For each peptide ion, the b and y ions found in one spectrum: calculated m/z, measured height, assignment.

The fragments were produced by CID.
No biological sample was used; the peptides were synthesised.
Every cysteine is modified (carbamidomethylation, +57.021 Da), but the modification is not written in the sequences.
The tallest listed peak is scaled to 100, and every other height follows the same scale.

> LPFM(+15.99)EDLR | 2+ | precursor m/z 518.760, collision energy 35
175.119	4	y(1)
211.144	12	b(2)
288.203	100	y(2)
340.158	2	y(5)^2+
358.213	3	b(3)
403.230	18	y(3)
413.692	24	y(6)^2+
462.218	86	y(7)^2+
505.248	2	b(4)
532.273	7	y(4)
634.291	2	b(5)
679.308	9	y(5)
749.317	88	b(6)
826.376	21	y(6)
923.429	6	y(7)

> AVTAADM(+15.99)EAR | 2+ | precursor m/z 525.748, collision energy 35
171.113	5	b(2)
175.119	3	y(1)
246.156	3	y(2)
272.160	9	b(3)
343.198	5	b(4)
354.653	2	y(6)^2+
375.199	4	y(3)
414.235	13	b(5)
440.695	100	y(8)^2+
490.229	2	y(9)^2+
637.261	28	y(5)
676.297	2	b(7)
708.298	36	y(6)
779.335	22	y(7)
805.340	3	b(8)
876.377	7	b(9)
880.383	28	y(8)

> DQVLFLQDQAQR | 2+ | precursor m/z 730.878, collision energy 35
244.093	24	b(2)
303.178	9	y(2)
343.161	46	b(3)
373.183	4	y(6)^2+
374.215	20	y(3)
429.725	2	y(7)^2+
456.245	33	b(4)
502.273	21	y(4)
503.259	13	y(8)^2+
559.801	4	y(9)^2+
603.314	40	b(5)
609.336	32	y(10)^2+
617.300	55	y(5)
673.365	20	y(11)^2+
716.398	65	b(6)
745.359	66	y(6)
844.456	21	b(7)
858.443	74	y(7)
959.483	21	b(8)
1005.511	100	y(8)
1087.542	20	b(9)
1118.595	49	y(9)
1158.579	20	b(10)
1217.664	12	y(10)
1286.638	22	b(11)

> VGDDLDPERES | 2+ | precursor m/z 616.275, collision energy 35
235.092	4	y(2)
272.124	8	b(3)
366.662	5	y(6)^2+
387.151	25	b(4)
391.194	25	y(3)
423.204	1	y(7)^2+
480.717	4	y(8)^2+
499.233	13	b(9)^2+
500.235	25	b(5)
520.236	8	y(4)
538.231	4	y(9)^2+
563.754	70	b(10)^2+
566.741	7	y(10)^2+
712.315	1	b(7)
732.316	100	y(6)
841.357	7	b(8)
845.400	28	y(7)
960.427	12	y(8)
997.458	12	b(9)
1075.454	8	y(9)
1126.501	1	b(10)
1132.475	9	y(10)

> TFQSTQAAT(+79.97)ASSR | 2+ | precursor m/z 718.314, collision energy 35
249.123	12	b(2)
262.151	54	y(2)
336.639	1	y(6)^2+
349.183	76	y(3)
372.158	2	y(7)^2+
377.182	18	b(3)
420.220	33	y(4)
436.187	3	y(8)^2+
464.214	8	b(4)
486.711	1	y(9)^2+
530.227	10	y(10)^2+
565.262	100	b(5)
594.256	67	y(11)^2+
601.234	55	y(5)
667.790	7	y(12)^2+
672.271	54	y(6)
693.320	27	b(6)
743.308	63	y(7)
764.357	20	b(7)
835.394	25	b(8)
871.367	8	y(8)
972.415	28	y(9)
1016.408	2	b(9)
1059.447	54	y(10)
1087.446	15	b(10)
1174.478	45	b(11)
1187.505	8	y(11)
1261.510	7	b(12)

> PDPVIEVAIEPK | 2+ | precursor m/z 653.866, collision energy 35
213.087	9	b(2)
244.166	9	y(2)
310.140	5	b(3)
373.208	8	y(3)
409.208	7	b(4)
486.292	9	y(4)
499.300	2	y(9)^2+
522.292	10	b(5)
547.826	100	y(10)^2+
557.329	12	y(5)
605.340	5	y(11)^2+
656.398	2	y(6)
750.403	8	b(7)
785.440	27	y(7)
821.440	9	b(8)
898.524	33	y(8)
934.524	12	b(9)
997.593	4	y(9)
1063.567	11	b(10)
1094.646	61	y(10)
1160.620	2	b(11)
1209.672	2	y(11)